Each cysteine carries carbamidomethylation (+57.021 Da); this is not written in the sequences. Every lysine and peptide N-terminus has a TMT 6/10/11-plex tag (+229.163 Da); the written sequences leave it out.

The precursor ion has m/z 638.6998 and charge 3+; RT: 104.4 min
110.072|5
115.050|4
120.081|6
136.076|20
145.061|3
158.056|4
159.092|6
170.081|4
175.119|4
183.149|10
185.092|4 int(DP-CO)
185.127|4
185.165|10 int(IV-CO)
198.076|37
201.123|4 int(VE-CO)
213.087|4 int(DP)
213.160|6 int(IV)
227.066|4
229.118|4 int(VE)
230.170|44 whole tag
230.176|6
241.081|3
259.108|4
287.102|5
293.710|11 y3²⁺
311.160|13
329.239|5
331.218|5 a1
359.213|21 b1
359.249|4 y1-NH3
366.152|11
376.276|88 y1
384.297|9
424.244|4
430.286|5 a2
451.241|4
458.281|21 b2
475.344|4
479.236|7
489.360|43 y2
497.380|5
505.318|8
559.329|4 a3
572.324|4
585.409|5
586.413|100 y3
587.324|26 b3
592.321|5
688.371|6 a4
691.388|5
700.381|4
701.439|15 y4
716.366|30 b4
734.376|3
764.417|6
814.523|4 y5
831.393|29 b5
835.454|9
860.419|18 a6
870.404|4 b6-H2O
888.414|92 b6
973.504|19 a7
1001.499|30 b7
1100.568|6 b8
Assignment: EVEEN(+0.98)GIVLDPLK (prob. 0.99)
Modified residues: deamidation on N5
Elemental formula: C80[13C]8H146N16[15N]2O28
Monoisotopic mass: 1913.0763 Da
Explained intensity: 73%
Backbone bonds with an ion: 12 of 12
Source protein: Ceramide transfer protein (CERT1, Q9Y5P4)
Position in protein: 433-445
Order not fixed by the main ion series: none

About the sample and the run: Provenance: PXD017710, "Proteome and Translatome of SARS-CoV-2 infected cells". Sample: Homo sapiens. Experimental condition: run type: fraction series; material: cells; fraction: 2. Digestion protease: trypsin. Instrument: Q Exactive HF; fragmentation: HCD.